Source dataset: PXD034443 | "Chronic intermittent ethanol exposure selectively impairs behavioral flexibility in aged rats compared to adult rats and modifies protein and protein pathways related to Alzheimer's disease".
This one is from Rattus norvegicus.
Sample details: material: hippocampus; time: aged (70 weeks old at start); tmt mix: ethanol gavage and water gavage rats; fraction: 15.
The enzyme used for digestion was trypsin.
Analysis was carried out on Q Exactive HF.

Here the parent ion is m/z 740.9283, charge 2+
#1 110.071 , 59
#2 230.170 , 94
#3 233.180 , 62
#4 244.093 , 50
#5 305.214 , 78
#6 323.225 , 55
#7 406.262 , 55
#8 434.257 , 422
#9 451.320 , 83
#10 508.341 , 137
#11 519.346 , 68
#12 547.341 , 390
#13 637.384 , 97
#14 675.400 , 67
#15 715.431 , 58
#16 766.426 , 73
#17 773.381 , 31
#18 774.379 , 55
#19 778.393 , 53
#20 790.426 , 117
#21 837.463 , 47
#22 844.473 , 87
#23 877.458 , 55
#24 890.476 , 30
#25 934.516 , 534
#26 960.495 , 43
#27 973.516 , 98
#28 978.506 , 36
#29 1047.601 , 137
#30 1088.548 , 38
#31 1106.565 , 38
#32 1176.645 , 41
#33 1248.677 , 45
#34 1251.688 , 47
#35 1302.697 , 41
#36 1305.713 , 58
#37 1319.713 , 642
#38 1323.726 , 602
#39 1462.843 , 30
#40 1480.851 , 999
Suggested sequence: [+304.2071]-ELPAEEGK[+304.2071]
Match probability: 99%
Other candidates: none in contention
Molecular formula: C53[13C]14H111N11[15N]4O21 | Calculated monoisotopic mass: 1479.8430 Da | Error: -0.6 ppm | Intensity explained: 58% | Bonds covered: 7 of 7 | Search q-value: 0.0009 | Precursor neutral mass: 1479.842 Da | Specificity: one end was not made by the enzyme
Annotated peaks: tag ion at 305.214, a1 at 406.262, b1 at 434.257, y1 at 451.320, y2 at 508.341, a2 at 519.346, b2 at 547.341, y3 at 637.384, b4 at 715.431, y4 at 766.426, y5 at 837.463, b5 at 844.473, y6 at 934.516, b6 at 973.516, y7 at 1047.601, precursor at 1480.851